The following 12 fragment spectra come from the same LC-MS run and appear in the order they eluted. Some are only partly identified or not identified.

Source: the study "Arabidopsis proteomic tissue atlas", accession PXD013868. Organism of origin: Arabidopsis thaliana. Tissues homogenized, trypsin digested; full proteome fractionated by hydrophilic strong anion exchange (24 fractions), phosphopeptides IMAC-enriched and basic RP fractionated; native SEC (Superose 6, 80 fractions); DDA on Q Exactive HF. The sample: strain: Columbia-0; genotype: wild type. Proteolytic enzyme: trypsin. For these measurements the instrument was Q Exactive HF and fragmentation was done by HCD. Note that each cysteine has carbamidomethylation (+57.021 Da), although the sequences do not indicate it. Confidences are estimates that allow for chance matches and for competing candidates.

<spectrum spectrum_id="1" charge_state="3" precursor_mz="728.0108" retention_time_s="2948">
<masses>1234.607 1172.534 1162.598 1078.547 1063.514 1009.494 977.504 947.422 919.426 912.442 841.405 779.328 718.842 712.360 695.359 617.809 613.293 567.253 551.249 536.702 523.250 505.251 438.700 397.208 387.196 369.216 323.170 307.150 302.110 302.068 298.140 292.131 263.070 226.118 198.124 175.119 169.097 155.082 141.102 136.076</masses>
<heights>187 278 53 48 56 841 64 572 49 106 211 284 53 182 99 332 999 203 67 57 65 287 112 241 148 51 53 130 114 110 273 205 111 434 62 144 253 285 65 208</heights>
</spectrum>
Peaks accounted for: 141.102 int. PA-28, 155.082 int. PG, 169.097 int. PA, 175.119 y1, 226.118 int. APG, 298.140 int. PAE, 307.150 y5^2, 323.170 int. PAPG, 387.196 y3, 397.208 int. PAEV, 438.700 b8^2, 505.251 y9^2, 523.250 int. PGAPAE, 551.249 b11^2, 567.253 b5, 613.293 y5, 617.809 y12^2, 712.360 y6, 779.328 b7, 841.405 y7, 912.442 y8, 919.426 a9, 947.422 b9, 1009.494 y9, 1063.514 y10-17, 1172.534 b12, 1234.607 y12
Possible peptides:
* SIHDNPDPAPGAPAEVPEPDR isolated at M+1: 0.99
Monoisotopic mass: 2180.0134 Da
Precursor neutral mass: 2181.011 Da (M+1 peak)
Order taken from the database: S1-N5, P6-D7, P10-G11, P17-E18, P19-D20

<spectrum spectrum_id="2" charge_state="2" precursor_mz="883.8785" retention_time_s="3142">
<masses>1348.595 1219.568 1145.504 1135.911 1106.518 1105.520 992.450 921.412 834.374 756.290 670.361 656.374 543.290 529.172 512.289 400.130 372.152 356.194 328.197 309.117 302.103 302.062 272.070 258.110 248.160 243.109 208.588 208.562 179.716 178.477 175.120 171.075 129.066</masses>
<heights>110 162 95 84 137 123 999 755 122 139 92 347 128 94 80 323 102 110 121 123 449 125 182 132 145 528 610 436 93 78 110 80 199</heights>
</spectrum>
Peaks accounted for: 175.120 y1, 258.110 int. QE, 272.070 b2-18, 372.152 int. QEN, 400.130 b3-18, 529.172 b4-18, 756.290 b6-18, 834.374 y6, 921.412 y7, 992.450 y8, 1105.520 y9, 1106.518 y9 isotope, 1219.568 y10, 1348.595 y11
Possible peptides:
* ECQENLASCEEQLR isolated at M+1: 0.99
Monoisotopic mass: 1764.7407 Da
Precursor neutral mass: 1765.742 Da (M+1 peak)
Order taken from the database: E1-Q3, C9-L13

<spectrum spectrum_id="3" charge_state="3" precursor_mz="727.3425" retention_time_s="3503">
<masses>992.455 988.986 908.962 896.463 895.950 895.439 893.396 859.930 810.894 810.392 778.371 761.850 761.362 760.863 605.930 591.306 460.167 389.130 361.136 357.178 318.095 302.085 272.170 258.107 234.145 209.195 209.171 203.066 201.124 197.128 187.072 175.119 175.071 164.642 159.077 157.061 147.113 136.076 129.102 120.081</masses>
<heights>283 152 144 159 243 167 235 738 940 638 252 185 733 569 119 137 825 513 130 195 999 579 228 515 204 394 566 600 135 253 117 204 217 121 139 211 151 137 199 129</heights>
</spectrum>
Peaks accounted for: 129.102 y1-18, 147.113 y1, 159.077 int. DA-28, 175.071 a2, 187.072 int. DA, 201.124 int. SI, 203.066 b2, 234.145 y2, 258.107 int. QE, 318.095 b3, 357.178 int. DAAV, 361.136 a4, 389.130 b4, 460.167 b5, 760.863 y14^2, 761.362 y14^2 isotope, 778.371 y7, 810.392 y15^2, 810.894 y15^2 isotope, 859.930 y16^2, 893.396 y8, 992.455 y9
Possible peptides:
* SDDAAVVAQESIVDGDRSESK isolated at M+2: 0.99
Monoisotopic mass: 2177.0084 Da
Precursor neutral mass: 2179.006 Da (M+2 peak)
Order taken from the database: S1-D2, A8-I12, G15-E19

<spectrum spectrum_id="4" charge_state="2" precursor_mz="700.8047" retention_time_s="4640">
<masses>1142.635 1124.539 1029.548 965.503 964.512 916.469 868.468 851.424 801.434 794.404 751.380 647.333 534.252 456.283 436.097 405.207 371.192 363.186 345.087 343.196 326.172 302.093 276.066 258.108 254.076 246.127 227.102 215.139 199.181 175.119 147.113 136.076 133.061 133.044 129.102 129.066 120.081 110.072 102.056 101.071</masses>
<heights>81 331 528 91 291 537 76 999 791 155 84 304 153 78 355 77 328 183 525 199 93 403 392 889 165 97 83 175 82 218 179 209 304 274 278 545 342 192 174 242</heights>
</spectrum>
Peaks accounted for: 102.056 imm(E), 120.081 imm(F), 133.044 imm(C(cam)), 175.119 y1, 276.066 b2, 405.207 y3, 436.097 b3, 534.252 y4, 647.333 y5, 794.404 y6, 851.424 y7, 964.512 y8, 1124.539 y9
Possible peptides:
* DCCLGFLETER isolated at M+1: 0.99
Monoisotopic mass: 1398.5908 Da
Precursor neutral mass: 1399.595 Da (M+1 peak)
Order taken from the database: D1-C2, T9-E10

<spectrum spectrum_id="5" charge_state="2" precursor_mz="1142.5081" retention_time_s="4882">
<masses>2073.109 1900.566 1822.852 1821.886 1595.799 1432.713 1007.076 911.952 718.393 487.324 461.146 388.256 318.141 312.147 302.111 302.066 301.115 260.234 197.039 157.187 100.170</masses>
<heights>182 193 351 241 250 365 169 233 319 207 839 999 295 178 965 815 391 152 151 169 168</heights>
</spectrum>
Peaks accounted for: 301.115 b3, 388.256 y4, 461.146 b4, 487.324 y5, 718.393 y7, 1432.713 y14, 1821.886 y17
Possible peptides:
* DGQCPEYSGEEQAICAVGLAK isolated at M+2: 0.90
Monoisotopic mass: 2280.9991 Da
Precursor neutral mass: 2283.002 Da (M+2 peak)
Order taken from the database: D1-Q3, P5-Y7, S8-I14, C15-A16, G18-K21

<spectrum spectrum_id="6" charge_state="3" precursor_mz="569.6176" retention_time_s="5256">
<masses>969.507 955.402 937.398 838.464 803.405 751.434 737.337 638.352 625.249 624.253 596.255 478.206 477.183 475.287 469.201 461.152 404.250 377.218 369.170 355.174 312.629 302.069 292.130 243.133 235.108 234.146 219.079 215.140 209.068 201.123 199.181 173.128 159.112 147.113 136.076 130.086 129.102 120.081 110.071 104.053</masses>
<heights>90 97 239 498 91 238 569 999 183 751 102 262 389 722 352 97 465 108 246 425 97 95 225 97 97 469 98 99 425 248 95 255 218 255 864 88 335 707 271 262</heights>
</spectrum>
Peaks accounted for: 104.053 imm(M), 110.071 imm(H), 120.081 imm(F), 129.102 y1-18, 130.086 y1-17, 136.076 imm(Y), 147.113 y1, 173.128 int. SL-28, 201.123 int. SL, 219.079 int. MS, 234.146 y2, 235.108 int. YA, 292.130 int. YAG, 312.629 b5^2, 369.170 b6^2, 404.250 y4, 469.201 b8-18^2, 475.287 y5, 477.183 b4, 478.206 b8^2, 596.255 a5, 624.253 b5, 638.352 y6, 737.337 b6, 751.434 y7, 838.464 y8, 937.398 b8-18, 955.402 b8, 969.507 y9
Possible peptides:
* DSHHFLMSLYAGISK isolated at M+1: 0.99
Monoisotopic mass: 1704.8294 Da
Precursor neutral mass: 1705.831 Da (M+1 peak)
Order taken from the database: D1-H4, G12-I13

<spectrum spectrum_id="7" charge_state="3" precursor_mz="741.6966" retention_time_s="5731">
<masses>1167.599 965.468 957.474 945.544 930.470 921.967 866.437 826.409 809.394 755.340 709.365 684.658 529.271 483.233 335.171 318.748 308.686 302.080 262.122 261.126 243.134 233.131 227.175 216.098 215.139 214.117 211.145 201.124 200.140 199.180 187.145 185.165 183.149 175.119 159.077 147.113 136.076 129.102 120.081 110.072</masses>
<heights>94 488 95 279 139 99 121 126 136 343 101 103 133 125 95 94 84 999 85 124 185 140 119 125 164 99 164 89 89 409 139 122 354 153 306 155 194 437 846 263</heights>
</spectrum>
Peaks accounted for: 110.072 imm(H), 120.081 imm(F), 136.076 imm(Y), 159.077 b2, 175.119 y1, 216.098 b3, 261.126 y4-18^2, 483.233 y8^2, 755.340 y6, 809.394 y14^2, 930.470 y16^2, 965.468 y8
Possible peptides:
* TGGFELDISHVTPLTDNYSR isolated at M+1: 0.90
Monoisotopic mass: 2221.0651 Da
Precursor neutral mass: 2222.068 Da (M+1 peak)
Order taken from the database: T1-G2, E5-L6, D7-T12, P13-L14, T15-S19

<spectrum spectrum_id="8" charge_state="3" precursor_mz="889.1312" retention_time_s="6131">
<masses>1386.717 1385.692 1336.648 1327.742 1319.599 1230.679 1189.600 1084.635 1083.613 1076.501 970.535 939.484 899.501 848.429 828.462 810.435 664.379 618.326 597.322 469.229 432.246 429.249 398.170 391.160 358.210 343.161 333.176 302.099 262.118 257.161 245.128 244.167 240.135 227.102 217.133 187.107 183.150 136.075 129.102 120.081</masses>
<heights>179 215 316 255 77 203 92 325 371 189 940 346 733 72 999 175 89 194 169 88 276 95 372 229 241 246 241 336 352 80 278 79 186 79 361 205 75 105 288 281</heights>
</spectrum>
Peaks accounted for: 120.081 imm(F), 129.102 y1-18, 187.107 a2, 217.133 int. PF-28, 227.102 int. EP, 240.135 int. AAP, 245.128 int. PF, 257.161 int. QK, 333.176 y3, 343.161 b3, 358.210 int. PFL, 398.170 int. PEGN, 429.249 int. PFLA, 432.246 y4, 469.229 int. PIEE, 618.326 y5, 664.379 y12^2, 810.435 b7, 828.462 y7, 899.501 y8, 939.484 b8, 970.535 y9, 1083.613 y10, 1230.679 y11, 1319.599 b12-17, 1327.742 y12, 1336.648 b12
Possible peptides:
* DVQKPIEEPEGNPFLAAPIWVGEK isolated at M+2: 0.99
Monoisotopic mass: 2662.3643 Da
Precursor neutral mass: 2664.372 Da (M+2 peak)
Order taken from the database: D1-Q3, K4-E7, P9-N12, P18-I19, G22-K24

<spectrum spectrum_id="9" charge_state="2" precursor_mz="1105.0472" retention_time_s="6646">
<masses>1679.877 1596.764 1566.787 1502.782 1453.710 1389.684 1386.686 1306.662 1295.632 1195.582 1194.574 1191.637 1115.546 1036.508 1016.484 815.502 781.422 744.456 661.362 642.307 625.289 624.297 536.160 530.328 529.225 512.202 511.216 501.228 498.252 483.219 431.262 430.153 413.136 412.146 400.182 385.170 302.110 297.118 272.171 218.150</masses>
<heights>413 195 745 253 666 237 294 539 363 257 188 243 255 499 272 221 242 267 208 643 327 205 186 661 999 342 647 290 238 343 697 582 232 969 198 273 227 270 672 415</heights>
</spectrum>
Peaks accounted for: 218.150 y2, 297.118 b3-18, 400.182 int. NADV, 412.146 b4-18, 413.136 b4-17, 430.153 b4, 431.262 y4, 501.228 a5, 511.216 b5-18, 512.202 b5-17, 529.225 b5, 530.328 y5, 624.297 b6-18, 625.289 b6-17, 642.307 b6, 744.456 y7, 815.502 y8, 1191.637 y11, 1306.662 y12, 1453.710 y13, 1502.782 y14-64, 1566.787 y14, 1679.877 y15
Possible peptides:
* ENADVIIM(+15.99)DDNFATIVNVAK isolated at M+1: 0.99
Monoisotopic mass: 2207.0780 Da
Precursor neutral mass: 2208.080 Da (M+1 peak)
Order taken from the database: E1-D4, D10-F12, T14-I15, N17-V18, A19-K20

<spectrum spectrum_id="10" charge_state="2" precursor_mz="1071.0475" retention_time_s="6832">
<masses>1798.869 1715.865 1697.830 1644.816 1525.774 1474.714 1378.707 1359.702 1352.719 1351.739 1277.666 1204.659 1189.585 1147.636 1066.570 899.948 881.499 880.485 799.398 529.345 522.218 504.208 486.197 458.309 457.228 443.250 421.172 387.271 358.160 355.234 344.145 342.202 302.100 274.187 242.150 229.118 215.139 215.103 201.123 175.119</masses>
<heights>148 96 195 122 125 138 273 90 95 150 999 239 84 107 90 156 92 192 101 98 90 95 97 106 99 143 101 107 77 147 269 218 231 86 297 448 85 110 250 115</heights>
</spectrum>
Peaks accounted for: 175.119 y1, 201.123 a2, 215.139 int. IT, 229.118 b2, 274.187 y2, 342.202 b3, 355.234 int. AALV, 387.271 y3, 421.172 int. TN(+0.98)GF, 443.250 b4, 458.309 y4, 529.345 y5, 880.485 y8, 899.948 y16^2, 1066.570 y9, 1277.666 y11, 1378.707 y12, 1525.774 y13, 1697.830 y15, 1798.869 y16
Possible peptides:
* DLITN(+0.98)GFTPNWSTYAALVR isolated at M+1: 0.85
Monoisotopic mass: 2139.0637 Da
Precursor neutral mass: 2140.080 Da (M+1 peak)
Order taken from the database: D1-L2, N5-G6, P9-N10, S12-Y14

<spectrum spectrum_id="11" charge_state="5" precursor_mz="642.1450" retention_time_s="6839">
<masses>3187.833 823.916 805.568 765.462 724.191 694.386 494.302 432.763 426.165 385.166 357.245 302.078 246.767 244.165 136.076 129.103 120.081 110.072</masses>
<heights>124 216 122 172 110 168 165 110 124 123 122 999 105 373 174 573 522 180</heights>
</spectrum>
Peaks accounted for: 110.072 imm(H), 120.081 imm(F), 244.165 y2, 357.245 y3, 385.166 int. PTAD, 432.763 y8^2, 494.302 y4
Possible peptides:
* DFIHDIGEKLEGTIGFGKPTADVSAIHIPK isolated at M+1: 0.60
Precursor neutral mass: 3205.689 Da (M+1 peak)

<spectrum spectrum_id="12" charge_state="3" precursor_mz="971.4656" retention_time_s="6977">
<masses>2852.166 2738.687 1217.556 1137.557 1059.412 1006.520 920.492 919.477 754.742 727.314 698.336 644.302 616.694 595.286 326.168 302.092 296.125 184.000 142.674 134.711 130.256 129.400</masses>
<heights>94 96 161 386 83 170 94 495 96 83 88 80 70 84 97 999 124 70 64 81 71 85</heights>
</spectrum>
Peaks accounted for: 919.477 y7, 1006.520 y8, 1137.557 y9, 1217.556 b10
Possible peptides:
* LDFRDDNNQVSLEQVMSPIMQQFR isolated at M+2: 0.50
* LDFRDDNNQVSLEQ(+0.98)VMSPIMQQFR isolated at M+1: 0.05
Either deamidation, or the instrument picked a heavier isotope.
Precursor neutral mass: 2911.375 Da (M+2 peak)